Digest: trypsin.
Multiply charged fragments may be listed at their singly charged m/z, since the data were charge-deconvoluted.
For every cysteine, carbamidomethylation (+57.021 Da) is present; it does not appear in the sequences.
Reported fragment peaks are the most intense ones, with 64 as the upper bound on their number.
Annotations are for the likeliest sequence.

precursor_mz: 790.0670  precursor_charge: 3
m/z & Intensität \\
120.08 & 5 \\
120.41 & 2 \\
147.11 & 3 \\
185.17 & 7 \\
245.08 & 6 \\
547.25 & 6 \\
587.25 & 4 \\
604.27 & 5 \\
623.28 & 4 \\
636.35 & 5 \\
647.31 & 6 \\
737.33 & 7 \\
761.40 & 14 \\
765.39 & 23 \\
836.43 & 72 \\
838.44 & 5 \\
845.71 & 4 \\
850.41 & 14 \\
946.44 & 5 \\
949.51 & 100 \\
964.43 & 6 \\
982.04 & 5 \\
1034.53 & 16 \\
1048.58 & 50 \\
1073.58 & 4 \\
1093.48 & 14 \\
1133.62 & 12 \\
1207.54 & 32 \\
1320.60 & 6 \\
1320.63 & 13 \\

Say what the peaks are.
| m/z | ion |
|---|---|
| 636.35 | y5 |
| 765.39 | y6 +E |
| 836.43 | y7 +A |
| 949.51 | y8 +L |
| 1048.58 | y9 +V |
| 245.08 | b2 +DE |
| 623.28 | b5 +QLH |
| 737.33 | b6 +N |
| 850.41 | b7 +L |
| 964.43 | b8 +N |
| 1093.48 | b9 +E |
| 547.25 | b9(2+) |
| 1207.54 | b10 +N |
| 604.27 | b10(2+) |
| 1320.63 | b11 +I |
| 946.44 | b8-H2O |
| 120.08 | imm(F) |

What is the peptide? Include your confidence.
1) DEQLHNLNENIVLAENFLSR | 0.99